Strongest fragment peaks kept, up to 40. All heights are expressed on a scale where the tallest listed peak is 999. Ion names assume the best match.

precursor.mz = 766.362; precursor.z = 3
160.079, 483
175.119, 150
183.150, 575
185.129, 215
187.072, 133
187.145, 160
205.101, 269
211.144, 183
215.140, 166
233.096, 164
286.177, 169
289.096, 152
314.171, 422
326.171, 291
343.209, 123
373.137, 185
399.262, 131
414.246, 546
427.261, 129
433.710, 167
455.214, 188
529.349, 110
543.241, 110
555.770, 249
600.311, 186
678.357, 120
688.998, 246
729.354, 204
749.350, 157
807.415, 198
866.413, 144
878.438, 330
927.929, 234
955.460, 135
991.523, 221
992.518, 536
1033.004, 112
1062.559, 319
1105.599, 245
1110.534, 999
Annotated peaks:
- 175.12: y(1)
- 205.10: a(2)
- 233.10: b(2)
- 326.17: int PLD
- 343.21: y(3)
- 414.25: y(4)
- 433.71: y(8)²⁺
- 455.21: int PLDE
- 555.77: y(10)²⁺
- 600.31: y(6)
- 689.00: y(18)³⁺
- 729.35: y(7)
- 749.35: y(13)²⁺
- 866.41: y(8)
- 927.93: y(16)²⁺
- 1033.00: y(18)²⁺
- 1110.53: y(10)
Match: MTPLDELC[Carbamidomethyl]QVPFHEADAPAR
Reliability: high, 99%
Elemental formula: C99H153N27O32S2
Explained intensity: 45%
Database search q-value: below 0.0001
Source protein: SseB protein N-terminal domain-containing protein (Pden_1237, A1B1E8)
Protein's organism: Paracoccus denitrificans
Order taken from the database: M1-T2, P3-L4, D5-L7, C8-V10, P11-F12, A15-D16, P18-A19

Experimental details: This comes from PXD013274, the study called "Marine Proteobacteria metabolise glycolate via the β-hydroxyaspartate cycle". Taxonomy: Paracoccus denitrificans PD1222. The sample: strain: PD1222; material: cells; time: mid-exponential phase; extract: SDS lysate, tryptic peptides (SP3). The proteins underwent trypsin digestion. Measurements were performed with Q Exactive as the instrument.